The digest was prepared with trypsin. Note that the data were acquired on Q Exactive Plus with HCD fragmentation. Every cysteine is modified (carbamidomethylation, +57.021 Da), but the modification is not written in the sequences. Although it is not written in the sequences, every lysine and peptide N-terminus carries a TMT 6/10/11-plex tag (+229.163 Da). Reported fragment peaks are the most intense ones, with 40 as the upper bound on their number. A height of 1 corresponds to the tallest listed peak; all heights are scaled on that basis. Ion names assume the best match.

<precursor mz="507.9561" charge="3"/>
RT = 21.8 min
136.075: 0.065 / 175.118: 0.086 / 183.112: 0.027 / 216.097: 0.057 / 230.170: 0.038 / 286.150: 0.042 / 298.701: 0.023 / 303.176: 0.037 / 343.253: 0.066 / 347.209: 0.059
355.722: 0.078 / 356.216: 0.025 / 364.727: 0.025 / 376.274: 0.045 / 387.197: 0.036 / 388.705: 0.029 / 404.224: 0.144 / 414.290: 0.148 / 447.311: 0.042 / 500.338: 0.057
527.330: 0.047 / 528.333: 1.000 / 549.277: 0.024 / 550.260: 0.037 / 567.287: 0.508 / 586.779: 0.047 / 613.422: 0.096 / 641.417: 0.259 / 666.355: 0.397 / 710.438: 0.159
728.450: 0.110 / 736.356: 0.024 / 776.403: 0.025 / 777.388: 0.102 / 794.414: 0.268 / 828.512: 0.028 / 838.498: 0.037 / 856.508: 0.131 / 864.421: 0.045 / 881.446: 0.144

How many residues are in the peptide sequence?
Peptide length = 11 residues.

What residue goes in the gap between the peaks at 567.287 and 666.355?
A residue mass of 99.068, that of valine (V), matches the observed gap of 99.068.

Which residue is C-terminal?
R (arginine).

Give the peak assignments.
175.118  y1+
303.176  y2+
404.224  y3+
567.287  y4+
666.355  y5+
794.414  y6+
881.446  y7+
343.253  b1+
414.290  b2+
528.333  b3+
641.417  b4+
728.450  b5+
856.508  b6+
286.150  y2-NH3+
387.197  y3-NH3+
549.277  y4-H2O+
550.260  y4-NH3+
776.403  y6-H2O+
777.388  y6-NH3+
388.705  y6-H2O++
864.421  y7-NH3+
710.438  b5-H2O+
838.498  b6-H2O+
500.338  a3+
613.422  a4+
828.512  a6+
216.097  internal-SQ
136.075  imm(Y)
230.170  cleaved tag

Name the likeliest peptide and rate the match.
LANISQVYTQR 0.99

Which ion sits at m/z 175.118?
The ion y1+ gives the peak at m/z 175.118; it corresponds to the last residue (R), charge 1+.